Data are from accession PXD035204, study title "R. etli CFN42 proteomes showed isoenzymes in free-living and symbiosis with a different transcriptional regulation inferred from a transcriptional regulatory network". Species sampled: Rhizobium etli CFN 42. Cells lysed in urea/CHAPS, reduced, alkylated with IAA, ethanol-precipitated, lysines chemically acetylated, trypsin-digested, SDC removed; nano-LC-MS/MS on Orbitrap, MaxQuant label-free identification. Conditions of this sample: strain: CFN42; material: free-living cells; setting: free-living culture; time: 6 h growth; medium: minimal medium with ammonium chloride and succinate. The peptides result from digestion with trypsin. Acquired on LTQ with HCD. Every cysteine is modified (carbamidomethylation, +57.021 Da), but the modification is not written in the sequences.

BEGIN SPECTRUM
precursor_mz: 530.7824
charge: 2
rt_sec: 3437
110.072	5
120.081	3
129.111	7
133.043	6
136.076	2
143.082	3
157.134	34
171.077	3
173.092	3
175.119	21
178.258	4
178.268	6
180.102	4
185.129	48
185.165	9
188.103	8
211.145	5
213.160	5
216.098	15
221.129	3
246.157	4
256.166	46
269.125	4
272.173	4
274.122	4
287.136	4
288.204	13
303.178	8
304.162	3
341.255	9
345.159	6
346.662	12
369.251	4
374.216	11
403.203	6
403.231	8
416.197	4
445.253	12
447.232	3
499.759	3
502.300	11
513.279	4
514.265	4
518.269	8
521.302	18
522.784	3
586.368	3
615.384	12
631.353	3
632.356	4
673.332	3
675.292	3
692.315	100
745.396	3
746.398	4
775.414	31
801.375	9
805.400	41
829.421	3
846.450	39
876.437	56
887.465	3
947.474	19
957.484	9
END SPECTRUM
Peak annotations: 175.119 -> y1 +R; 246.157 -> y2 +A; 303.178 -> y3 +G; 374.216 -> y4 +A; 445.253 -> y5 +A; 692.315 -> y7 +CS; 346.662 -> y7^2; 805.400 -> y8 +L; 403.203 -> y8^2; 876.437 -> y9 +A; 947.474 -> y10 +A; 185.129 -> b2 +LA; 256.166 -> b3 +A; 369.251 -> b4 +L; 675.292 -> y7-17; 157.134 -> a2; 341.255 -> a4; 143.082 -> int(AA); 274.122 -> int(LC); 287.136 -> int(SAAG); 345.159 -> int(ALC); 416.197 -> int(AALC); 133.043 -> immonium C(cam)
Peptide call: LAALCSAAGAR (0.99)
Molecular formula: C43H77N15O14S | Monoisotopic mass: 1059.5495 Da | Precursor error: +0.7 ppm | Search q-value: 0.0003 | Species: Rhizobium etli | Neutral mass: 1059.550 Da | Stretches of unproven order: C5-S6
Probable co-eluting peptide: LVTNLASNAR [z=2] - 213.160 -> b2; 447.232 -> y4; 518.269 -> y5; 631.353 -> y6; 745.396 -> y7; 846.450 -> y8